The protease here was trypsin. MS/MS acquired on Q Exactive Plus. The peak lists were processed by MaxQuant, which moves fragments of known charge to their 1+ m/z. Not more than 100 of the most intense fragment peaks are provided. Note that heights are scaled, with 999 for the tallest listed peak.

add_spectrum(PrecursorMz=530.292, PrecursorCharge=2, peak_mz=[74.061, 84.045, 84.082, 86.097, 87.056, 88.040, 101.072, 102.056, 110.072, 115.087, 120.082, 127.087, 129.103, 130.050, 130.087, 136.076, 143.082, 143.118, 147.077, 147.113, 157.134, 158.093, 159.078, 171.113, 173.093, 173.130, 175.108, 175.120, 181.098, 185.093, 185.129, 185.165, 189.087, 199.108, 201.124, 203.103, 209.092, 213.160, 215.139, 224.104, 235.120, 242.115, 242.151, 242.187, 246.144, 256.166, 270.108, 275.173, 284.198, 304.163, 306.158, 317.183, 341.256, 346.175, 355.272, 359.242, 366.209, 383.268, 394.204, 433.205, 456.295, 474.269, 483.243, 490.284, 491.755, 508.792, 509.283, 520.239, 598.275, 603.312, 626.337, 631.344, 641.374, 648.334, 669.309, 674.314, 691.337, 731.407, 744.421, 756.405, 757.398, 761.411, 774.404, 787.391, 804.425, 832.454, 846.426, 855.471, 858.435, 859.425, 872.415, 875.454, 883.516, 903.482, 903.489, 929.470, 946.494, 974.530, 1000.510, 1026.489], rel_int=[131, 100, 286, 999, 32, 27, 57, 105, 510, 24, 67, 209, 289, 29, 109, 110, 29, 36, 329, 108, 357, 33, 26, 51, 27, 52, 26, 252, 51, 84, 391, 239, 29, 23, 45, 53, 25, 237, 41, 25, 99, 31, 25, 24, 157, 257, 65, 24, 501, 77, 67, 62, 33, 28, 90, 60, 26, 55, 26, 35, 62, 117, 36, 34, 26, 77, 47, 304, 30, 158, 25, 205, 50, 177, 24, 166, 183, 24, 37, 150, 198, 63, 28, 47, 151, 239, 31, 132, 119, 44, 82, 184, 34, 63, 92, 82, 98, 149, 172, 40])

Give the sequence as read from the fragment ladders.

Precursor m/z 530.292 at 2+ works out to 1058.569 Da neutral mass.

Beginning at water plus a proton (19.018), read the y ions from the C-terminus:
y1 175.120: +156.102 = R
y2 304.163: +129.043 = E
y3 433.205: +129.042 = E
y4 520.239: +87.034 = S
y5 691.337: +171.098 = K(+43.01)
y6 804.425: +113.088 = L/I
y7 875.454: +71.029 = A
y8 946.494: +71.040 = A
Between the last y ion and the whole peptide (MH+): 113.08 = L/I

b ladder, starting at 1.007 for a proton, read from the N-terminus:
b2 185.129: +184.122 = maybe A + L/I; order not shown
b3 256.166: +71.037 = A

matched_peptide = IAAIK[Carbamyl]SEER; calculated_mass = 1058.572 Da. These steps cannot tell L from I.

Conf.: 90%
Assigned peaks:
84.045	immonium E-H2O
86.097	immonium L/I
102.056	immonium E
157.134	a2
158.093	y1-NH3
175.120	y1
185.129	b2
256.166	b3
304.163	y2
346.175	y5²⁺
394.204	y6-NH3²⁺
433.205	y3
520.239	y4
674.314	y5-NH3
691.337	y5
787.391	y6-NH3
804.425	y6
858.435	y7-NH3
875.454	y7
929.470	y8-NH3
946.494	y8